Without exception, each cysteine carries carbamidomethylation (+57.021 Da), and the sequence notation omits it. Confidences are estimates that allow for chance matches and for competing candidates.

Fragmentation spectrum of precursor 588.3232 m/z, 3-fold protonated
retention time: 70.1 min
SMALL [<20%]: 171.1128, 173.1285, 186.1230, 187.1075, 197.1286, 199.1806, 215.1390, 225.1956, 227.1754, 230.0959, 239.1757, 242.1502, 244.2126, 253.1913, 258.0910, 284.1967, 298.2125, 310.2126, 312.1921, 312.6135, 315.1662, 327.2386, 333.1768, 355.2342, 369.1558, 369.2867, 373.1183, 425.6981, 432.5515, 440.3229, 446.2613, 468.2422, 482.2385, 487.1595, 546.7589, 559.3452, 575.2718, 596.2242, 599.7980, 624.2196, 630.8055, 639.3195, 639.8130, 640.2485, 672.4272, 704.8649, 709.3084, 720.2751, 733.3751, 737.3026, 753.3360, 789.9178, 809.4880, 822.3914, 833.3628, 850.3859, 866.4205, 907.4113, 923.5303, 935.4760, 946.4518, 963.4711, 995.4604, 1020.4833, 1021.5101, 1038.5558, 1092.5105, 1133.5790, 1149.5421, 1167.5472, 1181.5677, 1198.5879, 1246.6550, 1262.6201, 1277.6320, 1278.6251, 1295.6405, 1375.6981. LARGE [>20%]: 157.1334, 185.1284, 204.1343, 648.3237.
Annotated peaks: 204.1343 [y2], 333.1768 [y3], 446.2613 [y4], 559.3452 [y5], 672.4272 [y6], 809.4880 [y7], 923.5303 [y8], 1038.5558 [y9], 1198.5879 [y10], 599.7980 [y10^2+], 1295.6405 [y11], 648.3237 [y11^2+], 704.8649 [y12^2+], 733.3751 [y13^2+], 789.9178 [y14^2+], 185.1284 [b2], 298.2125 [b3], 355.2342 [b4], 186.1230 [y2-H2O], 187.1075 [y2-NH3], 315.1662 [y3-H2O], 1181.5677 [y10-NH3], 1277.6320 [y11-H2O], 1278.6251 [y11-NH3], 639.3195 [y11-H2O^2+], 639.8130 [y11-NH3^2+], 157.1334 [a2], 327.2386 [a4], 171.1128 [internal LG], 199.1806 [internal LL-CO], 227.1754 [internal LL], 230.0959 [internal PC-CO], 258.0910 [internal PC], 284.1967 [internal LLG], 373.1183 [internal PCD], 487.1595 [internal PCDN], 624.2196 [internal PCDNH], 737.3026 [internal PCDNHL]
Proposed sequence: ALLGLPCDNHLLLEGK
ID confidence: 99%
Modifications: only the fixed ones
Calculated monoisotopic mass: 1761.9447 Da
Explained intensity: 80%
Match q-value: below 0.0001
Neutral mass: 1761.948 Da
Order not shown by the fragments: A1-L2, G15-K16

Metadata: In terms of species, the sample is from Entamoeba histolytica HM-1:IMSS. Experimental condition: strain: HM-1:IMSS; material: trophozoites; genotype: HA-EhRacM overexpression; treatment: DSP crosslinking; medium: BIS medium; extract: anti-HA co-immunoprecipitation eluate. Proteins were digested with trypsin. Measurements were performed with Orbitrap Fusion Lumos as the instrument.